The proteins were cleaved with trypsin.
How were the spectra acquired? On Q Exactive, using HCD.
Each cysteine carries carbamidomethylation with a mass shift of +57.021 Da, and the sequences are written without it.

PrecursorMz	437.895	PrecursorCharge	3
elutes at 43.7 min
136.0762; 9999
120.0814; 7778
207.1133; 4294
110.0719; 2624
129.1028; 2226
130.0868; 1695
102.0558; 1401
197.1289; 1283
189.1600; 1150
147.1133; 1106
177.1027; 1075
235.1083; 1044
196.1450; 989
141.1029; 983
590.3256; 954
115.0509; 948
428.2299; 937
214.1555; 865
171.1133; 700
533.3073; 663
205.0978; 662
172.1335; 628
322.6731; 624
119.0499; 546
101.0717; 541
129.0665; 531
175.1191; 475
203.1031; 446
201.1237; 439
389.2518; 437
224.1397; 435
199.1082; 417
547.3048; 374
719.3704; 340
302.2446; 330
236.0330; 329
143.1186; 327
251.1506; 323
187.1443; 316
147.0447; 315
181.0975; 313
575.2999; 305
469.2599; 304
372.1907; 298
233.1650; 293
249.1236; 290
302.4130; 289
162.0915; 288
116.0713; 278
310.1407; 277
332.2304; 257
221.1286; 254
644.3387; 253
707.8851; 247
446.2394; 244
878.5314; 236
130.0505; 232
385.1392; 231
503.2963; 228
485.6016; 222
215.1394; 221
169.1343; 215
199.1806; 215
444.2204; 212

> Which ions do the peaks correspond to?
| m/z | ion |
|---|---|
| 101.07 | a(1) |
| 102.06 | imm E |
| 120.08 | imm F |
| 129.10 | y(1)-H2O |
| 130.09 | y(1)-NH3 |
| 147.11 | y(1) |
| 214.16 | a(2) |
| 224.14 | b(2)-H2O |
| 372.19 | b(3)-NH3 |
| 389.25 | y(2) |
| 428.23 | b(4)-H2O |
| 444.22 | int(SNK[+114.0429]) |
| 446.24 | b(4) |
| 503.30 | y(3) |
| 575.30 | b(5)-H2O |
| 590.33 | y(4) |
| 719.37 | y(5) |

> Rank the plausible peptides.
QIFGFESNK[+114.0429]K (prob. 99%)

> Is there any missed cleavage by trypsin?
No missed sites.